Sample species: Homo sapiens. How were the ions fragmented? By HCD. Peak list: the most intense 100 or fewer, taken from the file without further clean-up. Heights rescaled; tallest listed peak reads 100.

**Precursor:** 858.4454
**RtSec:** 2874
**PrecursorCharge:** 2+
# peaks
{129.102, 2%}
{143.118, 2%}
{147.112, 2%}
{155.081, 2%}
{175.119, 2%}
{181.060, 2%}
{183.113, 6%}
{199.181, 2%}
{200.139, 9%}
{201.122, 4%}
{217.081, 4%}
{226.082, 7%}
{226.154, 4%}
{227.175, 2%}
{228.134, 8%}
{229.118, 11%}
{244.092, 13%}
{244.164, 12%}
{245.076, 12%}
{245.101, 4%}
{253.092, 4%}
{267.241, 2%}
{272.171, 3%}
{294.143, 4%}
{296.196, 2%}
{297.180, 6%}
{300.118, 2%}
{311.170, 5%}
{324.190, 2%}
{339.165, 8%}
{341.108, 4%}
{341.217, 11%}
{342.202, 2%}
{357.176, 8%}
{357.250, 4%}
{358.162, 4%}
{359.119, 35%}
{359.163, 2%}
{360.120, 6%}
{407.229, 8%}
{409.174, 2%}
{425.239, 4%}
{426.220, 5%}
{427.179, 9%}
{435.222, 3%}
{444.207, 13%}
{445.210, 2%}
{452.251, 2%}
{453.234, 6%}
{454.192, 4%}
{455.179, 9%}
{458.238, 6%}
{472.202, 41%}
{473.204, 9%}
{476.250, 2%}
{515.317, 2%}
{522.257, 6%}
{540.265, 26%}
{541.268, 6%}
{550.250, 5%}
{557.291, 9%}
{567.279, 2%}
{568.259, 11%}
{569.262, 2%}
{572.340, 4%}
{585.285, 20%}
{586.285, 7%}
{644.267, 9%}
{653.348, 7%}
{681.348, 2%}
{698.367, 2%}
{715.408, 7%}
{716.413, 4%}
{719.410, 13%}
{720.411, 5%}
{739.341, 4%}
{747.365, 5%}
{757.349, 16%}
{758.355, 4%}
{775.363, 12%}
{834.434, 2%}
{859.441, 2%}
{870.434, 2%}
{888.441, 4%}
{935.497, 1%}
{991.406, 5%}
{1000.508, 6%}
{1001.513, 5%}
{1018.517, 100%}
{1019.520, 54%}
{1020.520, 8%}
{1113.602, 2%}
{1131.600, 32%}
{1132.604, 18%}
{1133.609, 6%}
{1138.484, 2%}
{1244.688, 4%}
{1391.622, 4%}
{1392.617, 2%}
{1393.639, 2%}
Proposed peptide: IDENILPSDFGGTLPK - very high
Modifications: none; Calculated monoisotopic mass: 1714.8778 Da; Error: -0.9 ppm; Bond coverage: 12 of 15; Stretches of unproven order: I1-D2, P7-S8, G12-T13
Peaks accounted for: 129.102 is y1-H2O, 147.112 is y1, 199.181 is int IL-CO, 200.139 is int NI-CO, 201.122 is a2, 217.081 is int DE-CO, 226.082 is int EN-H2O, 226.154 is y2-H2O, 227.175 is int IL, 228.134 is int NI, 229.118 is b2, 244.092 is int EN, 244.164 is y2, 245.076 is int DE, 300.118 is int PSD, 339.165 is int ENI-H2O, 341.108 is int DEN-H2O, 341.217 is int NIL, 357.176 is int ENI, 357.250 is y3, 358.162 is b3, 359.119 is int DEN, 360.120 is int DEN 13C, 444.207 is a4, 445.210 is a4 13C, 454.192 is b4-H2O, 455.179 is b4-NH3, 472.202 is b4, 473.204 is b4 13C, 515.317 is y5, 557.291 is y11-H2O^2, 567.279 is b5-H2O, 568.259 is b5-NH3, 569.262 is b5-NH3 13C, 572.340 is y6, 585.285 is b5, 586.285 is b5 13C, 681.348 is b6-NH3, 698.367 is b6, 719.410 is y7, 720.411 is y7 13C, 834.434 is y8, 1000.508 is y10-H2O, 1001.513 is y10-H2O 13C, 1018.517 is y10, 1019.520 is y10 13C, 1020.520 is y10 13C2, 1113.602 is y11-H2O, 1131.600 is y11, 1132.604 is y11 13C, 1133.609 is y11 13C2, 1244.688 is y12